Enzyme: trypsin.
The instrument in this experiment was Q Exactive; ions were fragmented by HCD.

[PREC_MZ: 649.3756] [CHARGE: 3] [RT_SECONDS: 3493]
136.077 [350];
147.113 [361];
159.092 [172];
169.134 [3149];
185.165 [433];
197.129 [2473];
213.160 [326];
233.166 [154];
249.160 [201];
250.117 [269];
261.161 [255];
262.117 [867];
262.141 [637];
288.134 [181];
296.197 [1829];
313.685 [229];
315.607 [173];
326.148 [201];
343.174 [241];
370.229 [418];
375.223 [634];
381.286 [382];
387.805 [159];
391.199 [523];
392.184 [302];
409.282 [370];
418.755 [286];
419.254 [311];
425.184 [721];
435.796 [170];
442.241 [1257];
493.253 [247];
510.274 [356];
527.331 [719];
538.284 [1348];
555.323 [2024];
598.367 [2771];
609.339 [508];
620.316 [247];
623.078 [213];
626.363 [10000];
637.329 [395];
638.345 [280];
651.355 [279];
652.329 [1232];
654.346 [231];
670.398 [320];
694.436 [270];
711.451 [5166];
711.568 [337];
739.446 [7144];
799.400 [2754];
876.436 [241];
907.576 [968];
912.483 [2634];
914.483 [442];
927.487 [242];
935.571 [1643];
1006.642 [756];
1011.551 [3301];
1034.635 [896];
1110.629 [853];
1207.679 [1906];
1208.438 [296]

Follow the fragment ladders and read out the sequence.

The precursor at m/z 649.3756, charge 3+, has a neutral mass of 1945.105 Da.

y series, C-terminal residue first, counted from water plus a proton (19.018):
y1 147.113: +128.095 = K
y2 262.141: +115.028 = D
y3 375.223: +113.082 = L/I
y4 538.284: +163.061 = Y
y5 652.329: +114.045 = N
y6 799.400: +147.071 = F
y7 912.483: +113.083 = L/I
y8 1011.551: +99.068 = V
y9 1110.629: +99.078 = V
y10 1207.679: +97.050 = P
Last y ion to MH+: 738.43 = unidentified residues

Start at 1.007 (a proton) and follow the b series from the N-terminus:
b? 343.174: +342.167 = possibly R + W
b? 442.241: +99.067 = V
b? 555.323: +113.082 = L/I
b? 626.363: +71.040 = A
b? 739.446: +113.083 = L/I
b? 935.571: +196.125 = possibly P + V
b? 1034.635: +99.064 = V

Combined: [342.167 Da]VLALPVVLFNYLDK. These steps give only the mass of each gap. Any L could be I.

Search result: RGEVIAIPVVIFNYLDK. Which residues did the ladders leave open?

- RGE: calculated 342.165, observed 342.167
The whole peptide comes to 1945.104 Da, against 1945.105 measured.

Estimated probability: 0.99
Explained peaks: 147.113 = y1 +K; 262.141 = y2 +D; 375.223 = y3 +L; 538.284 = y4 +Y; 652.329 = y5 +N; 799.400 = y6 +F; 912.483 = y7 +I; 1011.551 = y8 +V; 1110.629 = y9 +V; 1207.679 = y10 +P; 343.174 = b3 +RGE; 442.241 = b4 +V; 555.323 = b5 +I; 626.363 = b6 +A; 313.685 = b6^2+; 739.446 = b7 +I; 370.229 = b7^2+; 418.755 = b8^2+ +P; 935.571 = b9 +V; 1034.635 = b10 +V; 391.199 = y6-H2O^2+; 326.148 = b3-NH3; 609.339 = b6-NH3; 527.331 = a5; 598.367 = a6; 711.451 = a7; 907.576 = a9; 1006.642 = a10; 169.134 = internal PV-CO; 185.165 = internal VI-CO; 197.129 = internal PV; 213.160 = internal VI; 233.166 = internal IF-CO; 261.161 = internal IF; 262.117 = internal FN; 296.197 = internal PVV; 392.184 = internal YLD; 409.282 = internal IPVV; 425.184 = internal FNY; 136.077 = Imm-Y